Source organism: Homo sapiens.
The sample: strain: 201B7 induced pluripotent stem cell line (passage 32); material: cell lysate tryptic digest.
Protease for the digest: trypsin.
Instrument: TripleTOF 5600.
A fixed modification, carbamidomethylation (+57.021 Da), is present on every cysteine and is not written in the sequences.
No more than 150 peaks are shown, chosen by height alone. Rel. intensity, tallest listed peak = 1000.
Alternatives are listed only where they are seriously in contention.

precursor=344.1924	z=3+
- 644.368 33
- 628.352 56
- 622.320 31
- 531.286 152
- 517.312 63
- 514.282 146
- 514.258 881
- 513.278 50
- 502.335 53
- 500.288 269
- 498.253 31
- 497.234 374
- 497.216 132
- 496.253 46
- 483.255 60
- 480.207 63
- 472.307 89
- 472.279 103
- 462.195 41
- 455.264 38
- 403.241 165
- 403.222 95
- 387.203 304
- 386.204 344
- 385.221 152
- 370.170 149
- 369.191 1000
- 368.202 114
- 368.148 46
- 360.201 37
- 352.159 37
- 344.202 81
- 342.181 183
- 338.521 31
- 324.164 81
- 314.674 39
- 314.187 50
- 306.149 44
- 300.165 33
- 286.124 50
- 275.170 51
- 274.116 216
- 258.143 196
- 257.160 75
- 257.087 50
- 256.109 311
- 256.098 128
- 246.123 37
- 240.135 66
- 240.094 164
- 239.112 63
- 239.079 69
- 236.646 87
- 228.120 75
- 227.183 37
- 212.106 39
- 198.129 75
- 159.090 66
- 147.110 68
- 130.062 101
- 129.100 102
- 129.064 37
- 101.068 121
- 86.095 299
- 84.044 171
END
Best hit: WSLLQQQK
Conf.: very high
PTMs: none; Calculated mass: 1029.5607 Da; Cleavages seen: 6 of 7; Protein: Keratin, type II cytoskeletal 8 (KRT8, P05787); Location: 123-130; Organism: Homo sapiens
Ion assignments:
ion	m/z
y1	147.110
y2	275.170
y3	403.222
y4	531.286
y5	644.368
b2	274.116
b3	387.203
b4	500.288
b5	628.352
y2-H2O	257.160
y2-NH3	258.143
y3-NH3	386.204
y4-H2O	513.278
y4-NH3	514.258
b2-H2O	256.109
b3-H2O	369.191
a2	246.123
parent-NH3³⁺	338.521
imm(Q-NH3)	84.044
imm(L/I)	86.095
imm(W)	159.090